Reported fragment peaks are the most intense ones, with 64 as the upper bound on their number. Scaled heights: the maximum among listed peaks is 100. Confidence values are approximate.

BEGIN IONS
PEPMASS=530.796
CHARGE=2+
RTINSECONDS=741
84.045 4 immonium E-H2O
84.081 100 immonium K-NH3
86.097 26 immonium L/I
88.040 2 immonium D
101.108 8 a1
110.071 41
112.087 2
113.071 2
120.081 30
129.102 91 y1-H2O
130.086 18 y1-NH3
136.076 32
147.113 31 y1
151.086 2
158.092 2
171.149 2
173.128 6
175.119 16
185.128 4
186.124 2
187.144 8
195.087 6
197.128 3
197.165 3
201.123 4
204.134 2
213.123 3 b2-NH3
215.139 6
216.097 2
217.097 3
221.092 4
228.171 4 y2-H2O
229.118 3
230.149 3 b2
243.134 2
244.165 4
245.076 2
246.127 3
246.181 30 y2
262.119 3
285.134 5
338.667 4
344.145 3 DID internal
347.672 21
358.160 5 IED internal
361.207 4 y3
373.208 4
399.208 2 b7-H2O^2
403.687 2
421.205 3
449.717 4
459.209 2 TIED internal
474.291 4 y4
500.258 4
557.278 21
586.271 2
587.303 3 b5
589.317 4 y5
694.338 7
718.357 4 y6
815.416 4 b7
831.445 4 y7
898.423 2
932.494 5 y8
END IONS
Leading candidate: KTIEDIDVK [very strong]
Mods: none | Molecular formula: C46H81N11O17 | Matched intensity: 57% | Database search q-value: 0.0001 | Protein match: Phosphoglycerate kinase (pgk, A3DBQ0) | Position in protein: 7-15 | Species: Acetivibrio thermocellus | Neutral mass: 1059.577 Da
Probably co-isolated: YGFHGTSHR, charge 2, m/z 531.25; its peaks: y1 175.119, b2 221.092, y4 500.258, y5 557.278, y6 694.338, y8 898.423

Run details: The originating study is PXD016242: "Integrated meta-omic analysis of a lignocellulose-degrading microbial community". The sample: organism: SEM1b microbial consortium (Ruminiclostridium thermocellum, Coprothermobacter proteolyticus, Methanothermobacter thermautotrophicus and others); material: cells from culture; medium: spruce cellulose medium; time: 13 h. The peptides come from proteins digested with trypsin. Acquired on Q Exactive with HCD.